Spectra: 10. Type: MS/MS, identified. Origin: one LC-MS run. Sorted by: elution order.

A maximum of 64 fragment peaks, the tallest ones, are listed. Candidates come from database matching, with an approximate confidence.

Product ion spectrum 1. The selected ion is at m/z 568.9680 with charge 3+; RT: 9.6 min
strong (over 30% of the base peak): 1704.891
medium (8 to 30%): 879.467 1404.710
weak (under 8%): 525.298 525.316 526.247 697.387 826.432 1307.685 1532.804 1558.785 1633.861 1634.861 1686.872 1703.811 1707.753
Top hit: ATKPGLEEPQEQIHK 99%
Theoretical neutral mass: 1703.8842 Da
From protein: 40S ribosomal protein S20-2 (LOC104239080, A0A1U7XQL2)
Fragment assignments:
y4	525.32
internal-PGLEE	526.25
b7	697.39
b8	826.43
y7	879.47
y12	1404.71
y13	1532.80
b14	1558.79
y14	1633.86
y14 M+1	1634.86
prec	1704.89

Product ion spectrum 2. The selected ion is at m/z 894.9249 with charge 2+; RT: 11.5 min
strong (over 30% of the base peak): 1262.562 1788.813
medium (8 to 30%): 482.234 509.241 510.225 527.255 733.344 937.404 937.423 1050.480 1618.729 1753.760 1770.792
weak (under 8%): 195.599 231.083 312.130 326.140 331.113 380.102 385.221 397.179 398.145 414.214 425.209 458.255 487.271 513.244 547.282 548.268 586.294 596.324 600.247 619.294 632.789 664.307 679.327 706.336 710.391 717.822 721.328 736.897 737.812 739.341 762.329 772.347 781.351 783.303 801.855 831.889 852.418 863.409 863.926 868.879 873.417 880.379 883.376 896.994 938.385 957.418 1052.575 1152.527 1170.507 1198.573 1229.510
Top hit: GLGAGGNPDIGM(ox)NAANESK 90%
Theoretical neutral mass: 1787.8108 Da
Fragment assignments:
b7-H2O	509.24
b7-NH3	510.23
b7	527.26
y5	548.27
y6	619.29
b9-H2O	721.33
y7	733.34
b9	739.34
y16-H2O++	772.35
y16++	781.35
b10	852.42
y8	880.38
y9	937.40
y10	1050.48
b13-H2O	1152.53
b13	1170.51
y12	1262.56
y17	1618.73
prec	1788.81

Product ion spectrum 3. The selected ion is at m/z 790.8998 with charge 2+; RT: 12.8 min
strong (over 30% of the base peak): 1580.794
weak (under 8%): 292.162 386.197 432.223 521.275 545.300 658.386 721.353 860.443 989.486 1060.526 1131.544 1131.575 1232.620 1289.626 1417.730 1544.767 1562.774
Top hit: YKGTAAESDLQLER 99%
Theoretical neutral mass: 1579.7842 Da
From protein: Tubulin beta chain (LOC104210380, A0A1U7UXV3)
Fragment assignments:
b2	292.16
b4-H2O	432.22
b5	521.28
y4	545.30
y5	658.39
b7	721.35
y7	860.44
y8	989.49
y9	1060.53
y10	1131.58
y11	1232.62
y12	1289.63
y13	1417.73
prec	1580.79

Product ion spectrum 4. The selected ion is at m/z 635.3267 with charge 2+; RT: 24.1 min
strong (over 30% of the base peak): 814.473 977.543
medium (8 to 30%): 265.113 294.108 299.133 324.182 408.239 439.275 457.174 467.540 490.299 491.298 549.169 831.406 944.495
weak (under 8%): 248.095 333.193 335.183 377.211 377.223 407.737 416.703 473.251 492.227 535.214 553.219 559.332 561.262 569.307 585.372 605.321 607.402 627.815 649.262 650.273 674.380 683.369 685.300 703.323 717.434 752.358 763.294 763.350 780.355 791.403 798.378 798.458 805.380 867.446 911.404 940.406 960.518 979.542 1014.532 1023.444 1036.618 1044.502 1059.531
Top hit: EYYPNIITTR 99%
Theoretical neutral mass: 1268.6401 Da
Fragment assignments:
a2	265.11
y3	377.21
y7++	407.74
y4	490.30
b4-H2O	535.21
b4	553.22
y5-H2O	585.37
b5-H2O	649.26
y6	717.43
a6	752.36
b6	780.36
y7	814.47
y8-NH3	960.52
y8	977.54

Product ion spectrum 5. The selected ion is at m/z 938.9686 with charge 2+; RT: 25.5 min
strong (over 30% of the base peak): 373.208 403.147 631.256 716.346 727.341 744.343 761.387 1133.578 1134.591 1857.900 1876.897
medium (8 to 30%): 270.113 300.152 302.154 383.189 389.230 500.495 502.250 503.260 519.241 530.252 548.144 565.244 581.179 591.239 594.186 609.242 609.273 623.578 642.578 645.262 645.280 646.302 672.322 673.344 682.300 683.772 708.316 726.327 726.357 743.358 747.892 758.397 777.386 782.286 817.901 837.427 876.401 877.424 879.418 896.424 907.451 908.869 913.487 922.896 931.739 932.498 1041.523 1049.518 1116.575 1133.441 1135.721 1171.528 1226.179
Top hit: EIGETDVPLSYSGGVPEK 90%
Theoretical neutral mass: 1875.9102 Da
From protein: Uncharacterized TPR repeat-containing protein At1g05150-like (LOC104244082, A0A1U7YFV4)
Fragment assignments:
b3	300.15
y3	373.21
internal-GETD	403.15
a5	502.25
b5	530.25
b6	645.28
y7	673.34
y14-NH3++	716.35
b7-H2O	726.33
b7	744.34
y16++	817.90
b10	1041.52
y11-NH3	1116.58
y11	1133.58
y11 M+1	1134.59

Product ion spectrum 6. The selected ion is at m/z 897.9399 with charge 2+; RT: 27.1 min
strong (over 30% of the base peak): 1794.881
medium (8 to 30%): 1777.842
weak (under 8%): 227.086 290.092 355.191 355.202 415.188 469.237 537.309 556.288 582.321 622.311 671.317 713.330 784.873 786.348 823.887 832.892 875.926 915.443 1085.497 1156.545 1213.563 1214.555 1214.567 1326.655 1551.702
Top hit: (ac)-ALQNIGAGNKDDAFYR 99%
Theoretical neutral mass: 1793.8697 Da
Fragment assignments:
b3	355.20
b4	469.24
y4	556.29
b5	582.32
b6-NH3	622.31
y5	671.32
y14++	784.87
y6	786.35
y15-NH3++	832.89
y9	1085.50
y10	1156.55
y11	1213.56
y12	1326.66
y14-NH3	1551.70
prec	1794.88

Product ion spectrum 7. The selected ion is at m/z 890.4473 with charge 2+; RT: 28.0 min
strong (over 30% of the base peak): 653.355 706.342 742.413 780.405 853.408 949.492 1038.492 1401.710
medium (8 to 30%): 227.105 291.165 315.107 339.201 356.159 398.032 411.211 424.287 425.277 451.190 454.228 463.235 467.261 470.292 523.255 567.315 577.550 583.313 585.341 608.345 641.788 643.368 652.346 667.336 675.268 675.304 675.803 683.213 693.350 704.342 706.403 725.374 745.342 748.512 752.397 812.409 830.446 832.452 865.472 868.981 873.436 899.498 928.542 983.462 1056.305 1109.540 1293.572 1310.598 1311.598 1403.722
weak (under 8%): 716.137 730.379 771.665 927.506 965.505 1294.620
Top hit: GVSLLNSAGQFGDASSAAK 90%
Theoretical neutral mass: 1778.8799 Da
Fragment assignments:
b4-H2O	339.20
b5	470.29
b6-NH3	567.32
b7-H2O	653.36
y8	706.34
b8-NH3	725.37
b8	742.41
y17++	812.41
y9	853.41
a10	899.50
b10	927.51
y11	1038.49
y12	1109.54
y14-NH3	1293.57
y14	1310.60
y14 M+1	1311.60

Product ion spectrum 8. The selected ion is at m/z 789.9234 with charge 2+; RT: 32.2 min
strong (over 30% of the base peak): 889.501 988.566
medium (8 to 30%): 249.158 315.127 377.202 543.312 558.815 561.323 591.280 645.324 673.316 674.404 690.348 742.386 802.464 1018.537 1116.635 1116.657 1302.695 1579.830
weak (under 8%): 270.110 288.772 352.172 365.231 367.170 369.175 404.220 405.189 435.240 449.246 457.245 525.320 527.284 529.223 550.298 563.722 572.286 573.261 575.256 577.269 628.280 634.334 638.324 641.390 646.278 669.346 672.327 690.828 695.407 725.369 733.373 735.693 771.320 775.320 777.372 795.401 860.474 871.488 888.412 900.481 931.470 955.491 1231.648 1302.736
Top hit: IYADQVSQLLATEK 99%
Theoretical neutral mass: 1577.8301 Da
Fragment assignments:
a2	249.16
internal-ADQ	315.13
y3	377.20
y5-H2O	543.31
y10-NH3++	550.30
y10++	558.82
y5	561.32
b5-H2O	573.26
b5	591.28
b6-H2O	672.33
b6-NH3	673.32
y6	674.40
b6	690.35
y13++	733.37
b7	777.37
y7	802.46
y8-H2O	871.49
b8-NH3	888.41
y8	889.50
y9	988.57
b9	1018.54
y10	1116.64
y11	1231.65
y12	1302.70

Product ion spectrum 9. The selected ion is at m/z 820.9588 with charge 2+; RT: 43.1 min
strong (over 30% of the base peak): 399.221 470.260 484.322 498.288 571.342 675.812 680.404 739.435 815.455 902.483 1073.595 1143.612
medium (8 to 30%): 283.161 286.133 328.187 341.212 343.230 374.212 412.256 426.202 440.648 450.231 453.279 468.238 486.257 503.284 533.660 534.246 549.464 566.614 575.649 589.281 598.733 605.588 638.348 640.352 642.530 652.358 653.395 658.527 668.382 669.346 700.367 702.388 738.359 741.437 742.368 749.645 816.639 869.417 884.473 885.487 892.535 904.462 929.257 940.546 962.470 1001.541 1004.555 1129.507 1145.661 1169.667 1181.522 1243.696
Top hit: AVLDVAAVSLLDTPEK 90%
Theoretical neutral mass: 1639.9033 Da
From protein: Conserved oligomeric Golgi complex subunit 7 (LOC104234991, A0A1U7XBE1)
Fragment assignments:
internal-VLD	328.19
b4	399.22
b5	498.29
y5	589.28
b7	640.35
b8	739.44
y7	815.46
y8-H2O	884.47
y8	902.48
y9	1001.54
y11	1143.61

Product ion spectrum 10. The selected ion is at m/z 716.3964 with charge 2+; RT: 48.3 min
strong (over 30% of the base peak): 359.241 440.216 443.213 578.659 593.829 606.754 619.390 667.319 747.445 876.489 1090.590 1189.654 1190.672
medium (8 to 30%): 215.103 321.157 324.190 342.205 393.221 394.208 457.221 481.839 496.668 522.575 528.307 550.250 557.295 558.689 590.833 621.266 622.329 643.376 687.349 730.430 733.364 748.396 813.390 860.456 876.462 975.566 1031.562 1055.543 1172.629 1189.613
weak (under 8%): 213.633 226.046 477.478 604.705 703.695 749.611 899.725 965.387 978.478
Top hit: ELVDVEQFLLAR 99%
Theoretical neutral mass: 1430.7769 Da
Fragment assignments:
internal-VD	215.10
b3-H2O	324.19
b3	342.21
y3	359.24
internal-VDVE	443.21
b4	457.22
y5	619.39
b6-H2O	667.32
y6-NH3	730.43
y6	747.45
b7	813.39
y7	876.49
y8	975.57
b9-H2O	1055.54
y9	1090.59
y10-NH3	1172.63
y10	1189.65

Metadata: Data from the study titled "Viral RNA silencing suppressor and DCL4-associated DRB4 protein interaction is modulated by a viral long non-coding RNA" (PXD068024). Species: Nicotiana benthamiana. Sample conditions: material: leaf; treatment: TurboID-EYFP-p14 (bait); extract: streptavidin enrichment of biotinylated proteins; dose: 200 µM biotin; time: 40 h post-infiltration plus 6 h biotin; method: timsTOF Pro 2, DDA. The proteins underwent trypsin digestion.